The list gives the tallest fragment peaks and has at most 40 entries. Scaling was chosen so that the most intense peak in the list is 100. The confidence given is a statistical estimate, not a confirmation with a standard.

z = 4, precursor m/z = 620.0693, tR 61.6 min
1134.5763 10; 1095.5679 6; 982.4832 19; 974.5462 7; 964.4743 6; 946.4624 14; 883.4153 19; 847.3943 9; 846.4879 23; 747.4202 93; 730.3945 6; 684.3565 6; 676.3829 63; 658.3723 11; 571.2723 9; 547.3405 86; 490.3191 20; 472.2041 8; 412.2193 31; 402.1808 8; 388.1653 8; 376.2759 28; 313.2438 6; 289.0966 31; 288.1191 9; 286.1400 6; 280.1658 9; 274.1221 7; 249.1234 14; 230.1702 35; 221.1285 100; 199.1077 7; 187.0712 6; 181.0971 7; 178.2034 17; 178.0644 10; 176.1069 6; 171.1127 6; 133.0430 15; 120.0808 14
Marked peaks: immonium F = 120.0808, immonium C(cam) = 133.0430, int. VA = 171.1127, int. PT-H2O = 181.0971, int. GE = 187.0712, int. PT = 199.1077, a2 = 221.1285, whole tag = 230.1702, b2 = 249.1234, int. IC(+57.02) = 274.1221, int. PST = 286.1400, int. TGE = 288.1191, int. C(+57.02)Q = 289.0966, y1 = 376.2759, int. C(+57.02)QV = 388.1653, int. IC(+57.02)Q = 402.1808, int. PTVN = 412.2193, int. PSTGE = 472.2041, y2 = 490.3191, y3 = 547.3405, int. PSTGEV = 571.2723, y4-H2O = 658.3723, y4 = 676.3829, y5-NH3 = 730.3945, y5 = 747.4202, y6 = 846.4879, y7 = 974.5462, y8 = 1134.5763
Top hit: TFPTVNPSTGEVIC(+57.02)QVAEGNK(+229.16) (confidence 90%)
Mods: carbamidomethylation on C14 and a TMT 6/10/11-plex tag on K21
Precursor error: +0.4 ppm
Bonds covered: 9 of 20
Protein match: Aldehyde dehydrogenase, mitochondrial (Aldh2, P47738)

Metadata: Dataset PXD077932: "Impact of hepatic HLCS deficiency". The sample material stems from Mus musculus. Experimental condition: run type: fraction series; material: liver; genotype: Hlcs floxed; time: 24 h fasted; tmt mix: eGFP-injected control and iCre-injected Hlcs liver knockout; fraction: 17. Digestion: trypsin. Instrument used: Orbitrap Fusion Lumos. Fragmentation used: HCD.